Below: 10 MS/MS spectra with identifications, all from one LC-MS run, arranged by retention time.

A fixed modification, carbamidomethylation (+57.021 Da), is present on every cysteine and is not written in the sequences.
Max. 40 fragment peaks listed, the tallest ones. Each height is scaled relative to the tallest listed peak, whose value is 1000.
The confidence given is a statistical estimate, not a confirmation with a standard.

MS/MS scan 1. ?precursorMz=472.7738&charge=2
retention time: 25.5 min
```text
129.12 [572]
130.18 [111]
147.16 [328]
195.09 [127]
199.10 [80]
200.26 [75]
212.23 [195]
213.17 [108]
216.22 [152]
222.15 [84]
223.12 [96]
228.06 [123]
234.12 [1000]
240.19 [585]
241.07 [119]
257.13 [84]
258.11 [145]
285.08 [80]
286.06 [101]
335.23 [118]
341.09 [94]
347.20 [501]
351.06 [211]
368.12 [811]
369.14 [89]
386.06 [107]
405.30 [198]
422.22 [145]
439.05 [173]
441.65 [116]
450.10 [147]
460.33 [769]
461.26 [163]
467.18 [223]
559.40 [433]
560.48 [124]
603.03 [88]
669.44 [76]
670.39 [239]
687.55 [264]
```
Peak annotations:
m/z 147.16: y1+ +K
m/z 234.12: y2+ +S
m/z 347.20: y3+ +I
m/z 460.33: y4+ +L
m/z 559.40: y5+ +V
m/z 687.55: y6+ +Q
m/z 258.11: b2+ +EQ
m/z 386.06: b3+ +Q
m/z 129.12: y1-H2O+
m/z 669.44: y6-H2O+
m/z 670.39: y6-NH3+
m/z 240.19: b2-H2O+
m/z 368.12: b3-H2O+
m/z 467.18: b4-H2O+
m/z 461.26: y4+ isotope
m/z 560.48: y5+ isotope
Interpretation: EQQVLISK (confident, 99%)

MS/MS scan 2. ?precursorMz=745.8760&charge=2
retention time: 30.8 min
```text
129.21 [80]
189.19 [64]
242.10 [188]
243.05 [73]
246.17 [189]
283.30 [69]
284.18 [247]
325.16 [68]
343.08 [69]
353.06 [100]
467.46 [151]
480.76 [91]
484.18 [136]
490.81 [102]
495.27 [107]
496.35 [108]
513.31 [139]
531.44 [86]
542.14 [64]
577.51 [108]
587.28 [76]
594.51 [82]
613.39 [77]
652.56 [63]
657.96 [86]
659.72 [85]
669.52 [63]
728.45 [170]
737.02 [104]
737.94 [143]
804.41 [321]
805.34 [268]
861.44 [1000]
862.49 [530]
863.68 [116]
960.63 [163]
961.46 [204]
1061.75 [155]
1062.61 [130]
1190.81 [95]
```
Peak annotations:
m/z 246.17: y2+ +AR
m/z 804.41: y8+
m/z 861.44: y9+ +G
m/z 960.63: y10+ +V
m/z 480.76: y10++
m/z 189.19: b2+ +ST
m/z 343.08: y3-H2O+
m/z 284.18: b3-H2O+
m/z 513.31: b5-H2O+
m/z 613.39: b6-NH3+
m/z 669.52: b7-H2O+
m/z 531.44: b5+ or y11++
m/z 737.02: precursor-H2O++
m/z 862.49: y9+ isotope
Interpretation: STIQTVGPSATSDAR (fairly confident, 90%)

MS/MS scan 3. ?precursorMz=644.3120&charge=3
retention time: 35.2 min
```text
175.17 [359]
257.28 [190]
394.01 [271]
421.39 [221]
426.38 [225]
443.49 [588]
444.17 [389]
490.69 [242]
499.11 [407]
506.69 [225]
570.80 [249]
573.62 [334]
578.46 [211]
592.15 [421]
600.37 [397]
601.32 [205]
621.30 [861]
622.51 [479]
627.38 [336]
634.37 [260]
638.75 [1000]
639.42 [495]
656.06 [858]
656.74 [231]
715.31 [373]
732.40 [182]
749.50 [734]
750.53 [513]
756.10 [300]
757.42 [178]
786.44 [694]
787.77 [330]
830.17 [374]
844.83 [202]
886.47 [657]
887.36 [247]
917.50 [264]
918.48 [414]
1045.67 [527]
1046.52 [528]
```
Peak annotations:
m/z 175.17: y1+ +R
m/z 421.39: y3+ +FV
m/z 621.30: y5+ +AE
m/z 749.50: y6+ +Q
m/z 886.47: y7+ +H
m/z 573.62: y9++ +MQ
m/z 844.83: y14++
m/z 715.31: b6+
m/z 786.44: b7+ +A
m/z 394.01: b7++
m/z 917.50: b8+ +M
m/z 1045.67: b9+ +Q
m/z 592.15: b10++ +H
m/z 656.06: b11++ +Q
m/z 756.10: b13++ +AE
m/z 257.28: y2-NH3+
m/z 732.40: y6-NH3+
m/z 638.75: precursor-H2O+++
m/z 887.36: y7+ isotope
Interpretation: SRDVQEAMQHQAEFVR (confident, 99%)

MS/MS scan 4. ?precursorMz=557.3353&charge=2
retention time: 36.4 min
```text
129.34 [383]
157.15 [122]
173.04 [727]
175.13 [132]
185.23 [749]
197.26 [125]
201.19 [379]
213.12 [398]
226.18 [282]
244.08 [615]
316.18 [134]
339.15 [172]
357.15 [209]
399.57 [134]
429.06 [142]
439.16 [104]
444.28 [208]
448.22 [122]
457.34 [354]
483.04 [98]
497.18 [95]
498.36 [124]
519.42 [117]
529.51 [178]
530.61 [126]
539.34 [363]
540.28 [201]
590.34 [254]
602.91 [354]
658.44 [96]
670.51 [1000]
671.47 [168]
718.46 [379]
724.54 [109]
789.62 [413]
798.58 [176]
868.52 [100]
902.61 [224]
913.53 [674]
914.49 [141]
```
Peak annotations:
m/z 175.13: y1+ +R
m/z 670.51: y6+
m/z 798.58: y7+ +K
m/z 913.53: y8+ +D
m/z 457.34: y8++
m/z 201.19: b2+ +SI
m/z 316.18: b3+ +D
m/z 444.28: b4+ +K
m/z 868.52: b8+
m/z 157.15: y1-H2O+
m/z 539.34: b5-H2O+
m/z 173.04: a2+
m/z 671.47: y6+ isotope
m/z 914.49: y8+ isotope
Interpretation: SIDKLPITAR (confident, 99%)

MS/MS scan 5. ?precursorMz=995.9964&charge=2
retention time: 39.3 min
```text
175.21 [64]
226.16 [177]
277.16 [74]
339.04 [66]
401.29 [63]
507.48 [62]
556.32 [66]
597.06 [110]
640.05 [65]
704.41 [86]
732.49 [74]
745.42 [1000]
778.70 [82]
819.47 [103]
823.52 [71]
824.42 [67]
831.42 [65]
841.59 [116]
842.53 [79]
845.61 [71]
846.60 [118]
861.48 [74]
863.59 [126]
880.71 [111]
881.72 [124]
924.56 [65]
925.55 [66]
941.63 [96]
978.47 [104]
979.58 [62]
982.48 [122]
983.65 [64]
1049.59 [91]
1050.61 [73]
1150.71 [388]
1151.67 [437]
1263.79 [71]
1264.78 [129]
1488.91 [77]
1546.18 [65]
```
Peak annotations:
m/z 175.21: y1+ +R
m/z 401.29: y3+ +PE
m/z 982.48: y8+
m/z 1150.71: y10+ +PA
m/z 1263.79: y11+ +L
m/z 1488.91: y13+ +PK
m/z 841.59: b8+
m/z 823.52: b8-H2O+
m/z 842.53: b8+ isotope
m/z 983.65: y8+ isotope
Interpretation: GQDSDPKLPAPQEQVPER (fairly confident, 90%)

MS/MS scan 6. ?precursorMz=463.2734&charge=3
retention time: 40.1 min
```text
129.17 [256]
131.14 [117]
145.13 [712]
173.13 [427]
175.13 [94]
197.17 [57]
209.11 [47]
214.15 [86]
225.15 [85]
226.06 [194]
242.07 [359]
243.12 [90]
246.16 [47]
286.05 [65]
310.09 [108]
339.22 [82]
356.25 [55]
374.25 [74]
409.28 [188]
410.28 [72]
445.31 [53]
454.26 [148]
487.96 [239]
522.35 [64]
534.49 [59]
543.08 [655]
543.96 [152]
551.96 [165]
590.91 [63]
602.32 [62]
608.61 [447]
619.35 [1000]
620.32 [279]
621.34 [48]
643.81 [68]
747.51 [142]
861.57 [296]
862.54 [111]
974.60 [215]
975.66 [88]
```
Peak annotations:
m/z 175.13: y1+ +R
m/z 246.16: y2+ +A
m/z 409.28: y3+ +Y
m/z 522.35: y4+ +I
m/z 619.35: y5+ +P
m/z 747.51: y6+ +K
m/z 374.25: y6++
m/z 861.57: y7+ +N
m/z 974.60: y8+ +L
m/z 487.96: y8++
m/z 551.96: y9++ +Q
m/z 608.61: y10++ +L
m/z 643.81: y11++ +A
m/z 173.13: b2+ +TA
m/z 602.32: y5-NH3+
m/z 145.13: a2+
m/z 410.28: y3+ isotope
m/z 620.32: y5+ isotope
m/z 862.54: y7+ isotope
m/z 975.66: y8+ isotope
Interpretation: TALQLNKPIYAR (confident, 99%)

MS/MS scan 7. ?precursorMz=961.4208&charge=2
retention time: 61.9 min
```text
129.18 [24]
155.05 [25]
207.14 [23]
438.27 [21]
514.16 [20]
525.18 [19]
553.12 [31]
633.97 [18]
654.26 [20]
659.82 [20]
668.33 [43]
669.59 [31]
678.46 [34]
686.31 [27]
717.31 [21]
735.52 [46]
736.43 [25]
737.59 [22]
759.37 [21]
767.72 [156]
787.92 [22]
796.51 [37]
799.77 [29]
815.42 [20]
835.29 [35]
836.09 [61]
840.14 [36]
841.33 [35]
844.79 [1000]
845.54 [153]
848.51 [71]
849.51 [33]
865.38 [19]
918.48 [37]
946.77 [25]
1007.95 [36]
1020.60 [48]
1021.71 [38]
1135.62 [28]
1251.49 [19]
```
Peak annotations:
m/z 678.46: y6+
m/z 735.52: y7+ +G
m/z 848.51: y8+ +L
m/z 1020.60: y10+ +GD
m/z 1135.62: y11+ +D
m/z 767.72: y15++
m/z 844.79: y17++ +PG
m/z 654.26: b7-H2O+
m/z 207.14: a2+
m/z 759.37: a8+
m/z 736.43: y7+ isotope
m/z 849.51: y8+ isotope
m/z 1021.71: y10+ isotope
Interpretation: SFPGPGEDDGDLGGFNQGR (fairly confident, 90%)

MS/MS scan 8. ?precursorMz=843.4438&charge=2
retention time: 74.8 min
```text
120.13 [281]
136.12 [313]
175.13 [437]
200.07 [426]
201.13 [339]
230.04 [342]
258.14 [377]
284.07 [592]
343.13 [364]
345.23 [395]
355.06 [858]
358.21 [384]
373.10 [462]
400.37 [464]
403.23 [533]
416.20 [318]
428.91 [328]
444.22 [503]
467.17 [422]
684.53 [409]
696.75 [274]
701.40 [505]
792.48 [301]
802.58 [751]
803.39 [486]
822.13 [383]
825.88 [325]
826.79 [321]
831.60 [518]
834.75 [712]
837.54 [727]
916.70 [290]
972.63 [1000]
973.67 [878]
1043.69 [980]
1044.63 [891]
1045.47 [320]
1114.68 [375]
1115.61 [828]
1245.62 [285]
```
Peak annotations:
m/z 175.13: y1+ +R
m/z 403.23: y3+ +ID
m/z 701.40: y6+ +NAI
m/z 802.58: y7+ +T
m/z 972.63: y9+ +GL
m/z 1043.69: y10+ +A
m/z 1114.68: y11+ +A
m/z 373.10: b4+
m/z 444.22: b5+ +A
m/z 284.07: b3-H2O+
m/z 345.23: a4+
m/z 416.20: a5+
m/z 834.75: precursor-H2O++
m/z 803.39: y7+ isotope
Interpretation: DVSAAQAAGLTNAIIDR (confident, 99%)

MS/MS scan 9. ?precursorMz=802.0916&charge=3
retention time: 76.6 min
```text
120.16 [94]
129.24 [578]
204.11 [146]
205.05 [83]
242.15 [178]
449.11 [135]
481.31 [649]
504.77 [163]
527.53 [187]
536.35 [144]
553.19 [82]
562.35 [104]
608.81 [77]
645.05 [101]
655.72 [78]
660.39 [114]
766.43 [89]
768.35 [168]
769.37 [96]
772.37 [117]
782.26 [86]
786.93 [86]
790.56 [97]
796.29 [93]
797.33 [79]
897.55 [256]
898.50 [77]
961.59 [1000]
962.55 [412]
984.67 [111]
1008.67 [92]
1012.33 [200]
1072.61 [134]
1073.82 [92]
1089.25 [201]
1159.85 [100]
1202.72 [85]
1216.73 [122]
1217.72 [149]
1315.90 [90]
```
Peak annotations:
m/z 204.11: y2+ +GK
m/z 481.31: y9++
m/z 1089.25: y10+ +Q
m/z 242.15: b2+ +LK
m/z 768.35: b8+
m/z 1012.33: b10+ +PF
m/z 1159.85: b11+ +F
m/z 1216.73: b12+ +G
m/z 608.81: b12++
m/z 1315.90: b13+ +V
m/z 129.24: y1-H2O+
m/z 536.35: b6-H2O+
m/z 961.59: y9+ or y18++
m/z 796.29: precursor-H2O+++
m/z 120.16: Imm-F
m/z 769.37: b8+ isotope
Interpretation: LKPGSATLPFFGVQPVM[+15.9949]VDAEGK (fairly confident, 90%)

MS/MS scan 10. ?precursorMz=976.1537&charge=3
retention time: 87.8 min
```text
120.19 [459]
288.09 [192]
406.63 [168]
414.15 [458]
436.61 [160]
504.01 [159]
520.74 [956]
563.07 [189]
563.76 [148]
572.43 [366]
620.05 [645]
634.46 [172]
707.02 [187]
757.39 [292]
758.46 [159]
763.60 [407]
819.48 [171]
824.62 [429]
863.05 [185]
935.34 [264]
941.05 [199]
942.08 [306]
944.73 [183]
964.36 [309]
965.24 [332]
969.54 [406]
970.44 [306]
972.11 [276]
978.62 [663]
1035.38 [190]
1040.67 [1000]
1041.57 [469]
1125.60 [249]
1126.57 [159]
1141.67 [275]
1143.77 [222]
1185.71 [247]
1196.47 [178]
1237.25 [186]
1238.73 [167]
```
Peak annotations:
m/z 414.15: y4+
m/z 572.43: y6+ +GT
m/z 757.39: y8+ +GQ
m/z 1040.67: y11+ +PAD
m/z 520.74: y11++
m/z 1141.67: y12+ +T
m/z 969.54: b10+
m/z 1125.60: b12+ +GV
m/z 1238.73: b13+ +L
m/z 620.05: b13++
m/z 942.08: y19-H2O++
m/z 763.60: b16-H2O++
m/z 120.19: Imm-F
m/z 758.46: y8+ isotope
m/z 970.44: b10+ isotope
m/z 1041.57: y11+ isotope
m/z 1126.57: b12+ isotope
Interpretation: EPVTLDGGAEGVLFTGELTPADGQGTPAAR (fairly confident, 90%)

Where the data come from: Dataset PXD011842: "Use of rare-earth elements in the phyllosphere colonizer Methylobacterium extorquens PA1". Sampled organism(s): Methylorubrum extorquens PA1. Recorded for this sample: strain: PA1; material: bacterial cells; setting: in planta (Arabidopsis thaliana phyllosphere). Cleaved with trypsin. Fragmentation was carried out by HCD, with Orbitrap Fusion as the instrument. Fragment m/z values are accurate only to about 0.5.